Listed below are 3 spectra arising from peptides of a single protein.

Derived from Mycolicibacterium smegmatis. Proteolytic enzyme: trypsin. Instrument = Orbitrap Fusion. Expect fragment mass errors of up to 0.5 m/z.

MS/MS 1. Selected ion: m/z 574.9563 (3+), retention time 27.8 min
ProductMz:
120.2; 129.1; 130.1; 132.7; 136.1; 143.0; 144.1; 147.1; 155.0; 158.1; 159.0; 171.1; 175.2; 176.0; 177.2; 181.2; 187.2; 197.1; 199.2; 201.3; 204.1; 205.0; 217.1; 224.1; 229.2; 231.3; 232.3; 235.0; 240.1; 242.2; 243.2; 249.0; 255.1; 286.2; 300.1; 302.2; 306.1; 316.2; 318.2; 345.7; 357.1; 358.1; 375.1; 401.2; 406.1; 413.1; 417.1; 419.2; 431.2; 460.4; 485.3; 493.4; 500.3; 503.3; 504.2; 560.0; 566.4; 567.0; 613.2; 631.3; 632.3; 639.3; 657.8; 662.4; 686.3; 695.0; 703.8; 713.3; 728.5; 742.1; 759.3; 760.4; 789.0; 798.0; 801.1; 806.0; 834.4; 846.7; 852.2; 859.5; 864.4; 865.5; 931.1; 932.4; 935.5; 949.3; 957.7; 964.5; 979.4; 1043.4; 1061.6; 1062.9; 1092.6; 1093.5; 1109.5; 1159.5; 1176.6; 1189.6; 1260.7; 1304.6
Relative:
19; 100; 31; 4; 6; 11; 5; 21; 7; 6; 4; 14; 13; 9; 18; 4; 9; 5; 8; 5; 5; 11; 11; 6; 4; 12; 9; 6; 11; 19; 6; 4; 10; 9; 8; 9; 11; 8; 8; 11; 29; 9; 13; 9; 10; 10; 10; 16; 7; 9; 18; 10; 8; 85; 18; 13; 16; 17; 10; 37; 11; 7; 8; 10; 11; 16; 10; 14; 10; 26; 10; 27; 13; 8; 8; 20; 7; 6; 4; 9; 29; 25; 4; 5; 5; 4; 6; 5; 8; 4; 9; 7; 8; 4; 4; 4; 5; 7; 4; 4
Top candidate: KLGFTDSDVEKPGSDK
Reliability: very strong
Peak identities: 147.1 y1 | 175.2 y3^2 | 406.1 y4 | 503.3 y5 | 631.3 y6 | 316.2 y6^2 | 760.4 y7 | 859.5 y8 | 1061.6 y10 | 1176.6 y11 | 639.3 y12^2 | 798.0 y15^2 | 242.2 b2 | 662.4 b6 | 375.1 b7^2 | 864.4 b8 | 1092.6 b10 | 129.1 y1-H2O | 1043.4 y10-H2O | 1159.5 y11-NH3 | 789.0 b15^2 or y15-H2O^2 | 504.2 y5 M+1 | 632.3 y6 M+1 | 1093.5 b10 M+1

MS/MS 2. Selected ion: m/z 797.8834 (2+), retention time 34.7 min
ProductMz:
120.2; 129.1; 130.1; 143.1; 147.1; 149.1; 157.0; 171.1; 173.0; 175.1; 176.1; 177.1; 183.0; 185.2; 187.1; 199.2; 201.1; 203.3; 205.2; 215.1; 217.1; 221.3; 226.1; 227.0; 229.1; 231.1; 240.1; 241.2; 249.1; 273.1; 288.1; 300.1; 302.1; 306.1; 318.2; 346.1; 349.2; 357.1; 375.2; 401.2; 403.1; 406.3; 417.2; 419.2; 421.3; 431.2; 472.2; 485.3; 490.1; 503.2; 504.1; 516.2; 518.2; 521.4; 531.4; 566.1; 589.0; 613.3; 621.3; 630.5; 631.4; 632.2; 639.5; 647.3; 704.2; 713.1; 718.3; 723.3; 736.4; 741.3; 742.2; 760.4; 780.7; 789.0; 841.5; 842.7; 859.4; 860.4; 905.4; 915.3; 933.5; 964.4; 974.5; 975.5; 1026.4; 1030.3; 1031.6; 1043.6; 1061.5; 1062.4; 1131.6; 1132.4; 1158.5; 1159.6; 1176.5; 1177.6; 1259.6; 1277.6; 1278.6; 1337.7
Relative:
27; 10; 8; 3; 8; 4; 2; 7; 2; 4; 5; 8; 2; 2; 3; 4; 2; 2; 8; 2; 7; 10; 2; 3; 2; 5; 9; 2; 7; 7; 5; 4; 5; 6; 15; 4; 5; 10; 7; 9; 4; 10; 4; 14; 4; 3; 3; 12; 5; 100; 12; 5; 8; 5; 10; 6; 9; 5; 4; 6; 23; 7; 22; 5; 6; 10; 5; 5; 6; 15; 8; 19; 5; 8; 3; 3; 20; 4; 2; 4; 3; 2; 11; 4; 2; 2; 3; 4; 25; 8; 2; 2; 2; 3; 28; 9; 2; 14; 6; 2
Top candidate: LGFTDSDVEKPGSDK
Reliability: very strong
Peak identities: 147.1 y1 | 349.2 y3 | 406.3 y4 | 503.2 y5 | 631.4 y6 | 760.4 y7 | 859.4 y8 | 974.5 y9 | 1061.5 y10 | 531.4 y10^2 | 1176.5 y11 | 589.0 y11^2 | 1277.6 y12 | 639.5 y12^2 | 713.1 y13^2 | 741.3 y14^2 | 171.1 b2 | 318.2 b3 | 419.2 b4 | 621.3 b6 | 736.4 b7 | 964.4 b9 | 129.1 y1-H2O | 485.3 y5-H2O | 613.3 y6-H2O | 841.5 y8-H2O | 1043.6 y10-H2O | 1158.5 y11-H2O | 1159.6 y11-NH3 | 1259.6 y12-H2O | 300.1 b3-H2O | 401.2 b4-H2O | 516.2 b5-H2O | 718.3 b7-H2O | 143.1 a2 | 120.2 Imm-F | 504.1 y5 M+1 | 632.2 y6 M+1 | 860.4 y8 M+1 | 975.5 y9 M+1 | 1062.4 y10 M+1 | 1177.6 y11 M+1 | 1278.6 y12 M+1

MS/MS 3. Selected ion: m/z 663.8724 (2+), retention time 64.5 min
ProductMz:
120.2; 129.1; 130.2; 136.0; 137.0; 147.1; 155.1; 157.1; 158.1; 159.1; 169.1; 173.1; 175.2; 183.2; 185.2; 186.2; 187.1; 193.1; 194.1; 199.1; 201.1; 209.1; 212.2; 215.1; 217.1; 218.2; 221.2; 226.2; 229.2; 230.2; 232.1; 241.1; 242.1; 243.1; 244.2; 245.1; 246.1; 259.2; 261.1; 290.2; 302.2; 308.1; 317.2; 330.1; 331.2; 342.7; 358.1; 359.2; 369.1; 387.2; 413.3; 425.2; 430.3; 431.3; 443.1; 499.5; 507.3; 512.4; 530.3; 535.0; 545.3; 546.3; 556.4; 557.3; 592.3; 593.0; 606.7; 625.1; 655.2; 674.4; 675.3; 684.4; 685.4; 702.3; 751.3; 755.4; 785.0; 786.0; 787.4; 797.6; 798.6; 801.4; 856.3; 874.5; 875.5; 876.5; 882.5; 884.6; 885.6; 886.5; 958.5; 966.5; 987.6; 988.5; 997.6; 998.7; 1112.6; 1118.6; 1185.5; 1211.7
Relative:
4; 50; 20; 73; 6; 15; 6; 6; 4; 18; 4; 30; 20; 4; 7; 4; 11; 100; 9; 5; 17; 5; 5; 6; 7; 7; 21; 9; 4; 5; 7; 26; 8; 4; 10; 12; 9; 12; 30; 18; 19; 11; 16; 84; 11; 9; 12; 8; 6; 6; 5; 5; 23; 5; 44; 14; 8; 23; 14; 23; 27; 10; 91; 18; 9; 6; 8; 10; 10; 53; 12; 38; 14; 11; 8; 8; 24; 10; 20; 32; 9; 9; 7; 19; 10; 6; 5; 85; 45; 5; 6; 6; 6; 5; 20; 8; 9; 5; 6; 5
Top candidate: [Acetyl]-TDALSLKPNLGR
Reliability: very strong
Peak identities: 175.2 y1 | 232.1 y2 | 556.4 y5 | 684.4 y6 | 342.7 y6^2 | 797.6 y7 | 884.6 y8 | 997.6 y9 | 499.5 y9^2 | 535.0 y10^2 | 592.3 y11^2 | 259.2 b2 | 330.1 b3 | 530.3 b5 | 157.1 y1-H2O | 215.1 y2-NH3 | 241.1 b2-H2O | 425.2 b4-H2O | 512.4 b5-H2O | 302.2 a3 | 443.1 y8^2 or b4 | 557.3 y5 M+1 | 685.4 y6 M+1 | 798.6 y7 M+1 | 885.6 y8 M+1 | 998.7 y9 M+1

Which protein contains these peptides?
Luciferase-like domain-containing protein (MSMEG_1513, A0QSK7).

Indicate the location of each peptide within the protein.
TDALSLKPNLGR (2-13), KLGFTDSDVEKPGSDK (213-228), LGFTDSDVEKPGSDK (214-228).

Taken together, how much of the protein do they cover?
Residue count: 28 covered of 283 total (10%).